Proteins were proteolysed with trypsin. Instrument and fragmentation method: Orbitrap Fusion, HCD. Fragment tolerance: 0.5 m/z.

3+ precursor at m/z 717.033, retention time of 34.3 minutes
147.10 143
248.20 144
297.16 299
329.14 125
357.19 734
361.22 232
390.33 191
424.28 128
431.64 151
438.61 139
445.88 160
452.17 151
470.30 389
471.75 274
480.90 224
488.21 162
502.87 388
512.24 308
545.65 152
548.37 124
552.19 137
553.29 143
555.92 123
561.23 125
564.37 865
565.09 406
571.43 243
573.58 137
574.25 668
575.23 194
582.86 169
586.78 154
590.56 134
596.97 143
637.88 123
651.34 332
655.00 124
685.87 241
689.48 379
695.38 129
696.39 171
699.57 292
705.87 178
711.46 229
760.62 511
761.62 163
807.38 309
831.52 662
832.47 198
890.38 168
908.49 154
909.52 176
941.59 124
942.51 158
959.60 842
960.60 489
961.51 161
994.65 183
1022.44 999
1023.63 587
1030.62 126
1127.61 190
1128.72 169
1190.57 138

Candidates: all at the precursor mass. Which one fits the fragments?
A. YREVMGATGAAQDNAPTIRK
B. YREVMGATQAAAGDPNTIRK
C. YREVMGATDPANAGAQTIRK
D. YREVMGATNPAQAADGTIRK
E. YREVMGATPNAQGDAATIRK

D
Per candidate, the matched b and y ions number 5 for A, 5 for B, 7 for C, 16 for D and 9 for E.

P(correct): 99%
Fragment annotation: 1022.44 [b9] | 564.37 [y11²⁺] | 959.60 [y9] | 574.25 [y5] | 831.52 [y8] | 1023.63 [b9 iso1] | 760.62 [y7] | 960.60 [y9 iso1] | 689.48 [y6] | 807.38 [b7] | 512.24 [b9²⁺] | 832.47 [y8 iso1] | 575.23 [y5 iso1] | 1127.61 [y11] | 1128.72 [y11 iso1] | 890.38 [b8-H2O] | 761.62 [y7 iso1] | 942.51 [y9-NH3] | 586.78 [b11-H2O²⁺] | 908.49 [b8] | 147.10 [y1] | 1190.57 [b11] | 695.38 [b13²⁺] | 1030.62 [y10] | 548.37 [b4] | 941.59 [y9-H2O]